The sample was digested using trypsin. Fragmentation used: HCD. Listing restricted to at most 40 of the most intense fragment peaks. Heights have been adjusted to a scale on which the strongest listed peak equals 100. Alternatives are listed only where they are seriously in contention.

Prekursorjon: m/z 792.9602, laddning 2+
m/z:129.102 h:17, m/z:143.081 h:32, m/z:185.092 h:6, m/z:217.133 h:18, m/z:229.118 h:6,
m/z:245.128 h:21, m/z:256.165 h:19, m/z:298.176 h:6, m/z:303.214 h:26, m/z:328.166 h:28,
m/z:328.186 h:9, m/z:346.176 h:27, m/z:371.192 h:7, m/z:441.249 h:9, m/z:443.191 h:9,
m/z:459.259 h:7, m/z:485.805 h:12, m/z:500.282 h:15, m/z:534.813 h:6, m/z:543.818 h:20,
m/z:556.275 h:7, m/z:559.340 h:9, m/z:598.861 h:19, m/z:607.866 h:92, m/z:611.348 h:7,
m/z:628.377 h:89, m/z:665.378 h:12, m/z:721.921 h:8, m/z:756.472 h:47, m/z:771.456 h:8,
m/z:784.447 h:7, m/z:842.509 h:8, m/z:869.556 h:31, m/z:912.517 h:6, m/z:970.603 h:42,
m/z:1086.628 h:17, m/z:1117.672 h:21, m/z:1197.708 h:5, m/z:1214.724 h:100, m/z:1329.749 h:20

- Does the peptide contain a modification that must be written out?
  Yes. The peptide carries the following: carbamylation on the N-terminus.

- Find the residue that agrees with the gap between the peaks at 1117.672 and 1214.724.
  The two peaks differ by 97.052; this matches proline (P), residue mass 97.053.

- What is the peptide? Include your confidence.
  [+43.0058]-VLDPFTIKPLDRK
Confidence in the match: firm
Other contenders: none close

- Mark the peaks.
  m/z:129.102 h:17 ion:y1-H2O, m/z:143.081 h:32 ion:b1, m/z:185.092 h:6 ion:?, m/z:217.133 h:18 ion:PF-CO internal, m/z:229.118 h:6 ion:LD internal,
m/z:245.128 h:21 ion:PF internal, m/z:256.165 h:19 ion:b2, m/z:298.176 h:6 ion:?, m/z:303.214 h:26 ion:y2, m/z:328.166 h:28 ion:PFT-H2O internal,
m/z:328.186 h:9 ion:?, m/z:346.176 h:27 ion:PFT internal, m/z:371.192 h:7 ion:b3, m/z:441.249 h:9 ion:?, m/z:443.191 h:9 ion:?,
m/z:459.259 h:7 ion:PFTI internal, m/z:485.805 h:12 ion:y8++, m/z:500.282 h:15 ion:?, m/z:534.813 h:6 ion:?, m/z:543.818 h:20 ion:?,
m/z:556.275 h:7 ion:?, m/z:559.340 h:9 ion:y9++, m/z:598.861 h:19 ion:y10-H2O++, m/z:607.866 h:92 ion:y10++, m/z:611.348 h:7 ion:y5-NH3,
m/z:628.377 h:89 ion:y5, m/z:665.378 h:12 ion:y11++, m/z:721.921 h:8 ion:y12++, m/z:756.472 h:47 ion:y6, m/z:771.456 h:8 ion:?,
m/z:784.447 h:7 ion:parent-NH3++, m/z:842.509 h:8 ion:?, m/z:869.556 h:31 ion:y7, m/z:912.517 h:6 ion:?, m/z:970.603 h:42 ion:y8,
m/z:1086.628 h:17 ion:?, m/z:1117.672 h:21 ion:y9, m/z:1197.708 h:5 ion:y10-NH3, m/z:1214.724 h:100 ion:y10, m/z:1329.749 h:20 ion:y11

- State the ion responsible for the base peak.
  m/z 1214.724 is due to y10, that is, the last 10 residues (PFTIKPLDRK), charge 1+.

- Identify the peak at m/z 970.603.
  The signal at m/z 970.603 is annotated y8: the last 8 residues (TIKPLDRK), charge 1+.